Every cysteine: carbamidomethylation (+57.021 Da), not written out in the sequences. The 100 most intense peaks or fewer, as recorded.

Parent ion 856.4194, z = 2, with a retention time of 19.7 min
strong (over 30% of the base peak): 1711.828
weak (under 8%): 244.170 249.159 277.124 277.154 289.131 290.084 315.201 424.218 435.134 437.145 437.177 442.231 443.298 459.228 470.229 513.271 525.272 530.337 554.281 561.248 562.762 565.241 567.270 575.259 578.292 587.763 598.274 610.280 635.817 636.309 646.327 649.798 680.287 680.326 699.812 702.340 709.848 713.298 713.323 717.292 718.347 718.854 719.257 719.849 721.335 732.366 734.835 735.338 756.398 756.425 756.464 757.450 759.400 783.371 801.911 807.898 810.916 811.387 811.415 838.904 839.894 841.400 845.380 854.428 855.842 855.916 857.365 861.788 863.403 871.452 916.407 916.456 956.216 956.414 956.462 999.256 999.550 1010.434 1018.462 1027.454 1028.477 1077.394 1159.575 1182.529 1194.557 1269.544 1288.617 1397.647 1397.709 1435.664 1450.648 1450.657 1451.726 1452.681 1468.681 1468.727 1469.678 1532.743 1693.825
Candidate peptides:
#1 YLFECKDPESKAPK - 0.99
Monoisotopic mass: 1710.8287 Da | Explained intensity: 85% | Bonds covered: 11 of 13 | Precursor neutral mass: 1710.824 Da
Peak identities: 244.170 y2; 249.159 a2; 277.154 b2; 315.201 y3; 424.218 b3; 443.298 y4; 530.337 y5; 635.817 y11-H2O++; 636.309 y11-NH3++; 713.298 b5; 718.347 y12++; 718.854 y12++ M+1; 734.835 b12++; 756.425 y7; 783.371 b13++; 841.400 b6; 854.428 y8-NH3; 871.452 y8; 956.414 b7; 999.550 y9; 1159.575 y10; 1182.529 b9; 1269.544 b10; 1288.617 y11; 1397.647 b11; 1450.648 b12-H2O; 1468.681 b12; 1469.678 b12 M+1; 1711.828 precursor

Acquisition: Organisms in this study: Saccharomyces cerevisiae and Escherichia coli str. K-12 substr. W3110. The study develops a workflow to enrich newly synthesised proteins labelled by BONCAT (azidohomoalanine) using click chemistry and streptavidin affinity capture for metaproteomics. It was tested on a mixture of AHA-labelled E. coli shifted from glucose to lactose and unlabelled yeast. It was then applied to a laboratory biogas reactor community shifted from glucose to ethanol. Sample details: extract: newly synthesised protein eluate (amino acid-blocked streptavidin beads). Digestion: trypsin. Source instrument: Bruker Daltonics timsTOF series.